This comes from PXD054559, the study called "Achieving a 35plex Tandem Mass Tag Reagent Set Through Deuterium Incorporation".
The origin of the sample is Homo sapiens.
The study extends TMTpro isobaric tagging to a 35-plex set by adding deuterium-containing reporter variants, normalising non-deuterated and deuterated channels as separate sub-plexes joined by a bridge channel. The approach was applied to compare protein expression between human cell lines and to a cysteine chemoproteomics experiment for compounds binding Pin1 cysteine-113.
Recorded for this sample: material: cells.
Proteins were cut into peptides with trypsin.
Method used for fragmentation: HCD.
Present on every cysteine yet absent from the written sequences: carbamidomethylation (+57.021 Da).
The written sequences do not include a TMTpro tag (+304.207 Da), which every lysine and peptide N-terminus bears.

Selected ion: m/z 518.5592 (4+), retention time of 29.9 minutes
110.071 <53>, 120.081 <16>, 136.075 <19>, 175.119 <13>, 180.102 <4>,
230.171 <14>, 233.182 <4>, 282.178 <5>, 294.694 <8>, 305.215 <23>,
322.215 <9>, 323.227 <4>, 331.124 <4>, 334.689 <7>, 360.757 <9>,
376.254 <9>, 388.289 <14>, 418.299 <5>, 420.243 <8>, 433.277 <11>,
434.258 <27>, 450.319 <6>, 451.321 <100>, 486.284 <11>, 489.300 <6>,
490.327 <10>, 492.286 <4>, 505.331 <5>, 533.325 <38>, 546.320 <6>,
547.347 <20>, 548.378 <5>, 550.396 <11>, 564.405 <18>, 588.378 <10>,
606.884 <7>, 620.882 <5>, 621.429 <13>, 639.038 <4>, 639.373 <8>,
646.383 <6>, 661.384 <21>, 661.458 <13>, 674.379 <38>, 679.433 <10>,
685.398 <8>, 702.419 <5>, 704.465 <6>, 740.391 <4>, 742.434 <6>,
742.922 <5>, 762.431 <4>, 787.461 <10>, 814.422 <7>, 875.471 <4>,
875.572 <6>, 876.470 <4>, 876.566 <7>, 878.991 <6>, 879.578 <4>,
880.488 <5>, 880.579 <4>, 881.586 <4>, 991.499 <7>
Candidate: KLENFENHK, 99%
Modified residues: only the fixed ones
Monoisotopic mass: 2070.2044 Da
Error: +1.6 ppm
Explained intensity: 35%
Cleavages seen: 6 of 8
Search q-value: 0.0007
Stretches of unproven order: K1-E3
Interpreted peaks: 451.321 y1 | 588.378 y2 | 294.694 y2 2+ | 702.419 y3 | 490.327 b3 2+ | 547.347 b4 2+ | 620.882 b5 2+ | 685.398 b6 2+ | 110.071 imm. H | 120.081 imm. F | 305.215 cleaved tag